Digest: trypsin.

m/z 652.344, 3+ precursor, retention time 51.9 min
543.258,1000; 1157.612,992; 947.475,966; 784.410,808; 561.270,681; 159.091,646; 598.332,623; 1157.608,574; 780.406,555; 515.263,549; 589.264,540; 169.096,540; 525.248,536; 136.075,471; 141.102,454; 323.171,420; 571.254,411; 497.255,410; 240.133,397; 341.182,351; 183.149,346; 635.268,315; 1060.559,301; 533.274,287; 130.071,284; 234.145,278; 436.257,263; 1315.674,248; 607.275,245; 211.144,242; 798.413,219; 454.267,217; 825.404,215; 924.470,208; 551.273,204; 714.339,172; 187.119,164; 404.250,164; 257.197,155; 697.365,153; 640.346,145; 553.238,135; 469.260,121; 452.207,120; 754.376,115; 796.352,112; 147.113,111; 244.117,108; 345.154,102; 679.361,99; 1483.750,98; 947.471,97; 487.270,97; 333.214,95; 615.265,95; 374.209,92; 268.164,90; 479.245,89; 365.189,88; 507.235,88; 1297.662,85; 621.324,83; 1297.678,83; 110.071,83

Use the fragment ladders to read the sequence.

Precursor m/z 652.344 at 3+ works out to 1954.010 Da neutral mass.

y ladder as read from the C-terminus, with water plus a proton (19.018) as the base:
y1 147.113: +128.095 = K
y2 234.145: +87.032 = S
y3 333.214: +99.069 = V
y4 404.250: +71.036 = A
y6 598.332: +194.082 = possibly G + H (order not shown)
y7 784.410: +186.078 = W
y8 947.475: +163.065 = Y
y9 1060.559: +113.084 = L/I
y10 1157.608: +97.049 = P
y12 1315.674: +158.066 = possibly A + S, or G + T (order not shown)
Delta (MH+ - last y): 639.34 = a gap, left open

b fragments, read from the N-terminus, starting with one proton (1.007):
b2 169.096: +168.089 = possibly A + P (order not shown)
b3 240.133: +71.037 = A
b4 341.182: +101.049 = T
b5 454.267: +113.085 = L/I
b6 640.346: +186.079 = W
b7 697.365: +57.019 = G
b8 798.413: +101.048 = T

Sequence with mass gaps: <gap 168.089>ATLWGTPLYW<gap 194.082>AVSK. Each L may be isoleucine.

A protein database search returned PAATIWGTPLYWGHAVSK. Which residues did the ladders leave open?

Gap 168.089 -> PA (168.090)
Gap 194.082 -> GH (194.080)
Total: 1954.010 Da calculated, 1954.010 Da from the precursor.

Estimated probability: 0.99
Peak labels:
110.071,imm(H)
136.075,imm(Y)
141.102,a(2)
147.113,y(1)
159.091,imm(W)
169.096,b(2)
183.149,int. PL-CO
211.144,int. PL
234.145,y(2)
240.133,b(3)
323.171,b(4)-H2O
333.214,y(3)
341.182,b(4)
345.154,int. WGT
374.209,int. PLY
404.250,y(4)
436.257,b(5)-H2O
452.207,int. WGHA
454.267,b(5)
598.332,y(6)
621.324,y(11)-NH3++
640.346,b(6)
679.361,b(7)-H2O
697.365,b(7)
780.406,b(8)-H2O
784.410,y(7)
798.413,b(8)
947.475,y(8)
1060.559,y(9)
1157.608,y(10)
1297.662,y(12)-H2O
1315.674,y(12)
1483.750,y(13)-H2O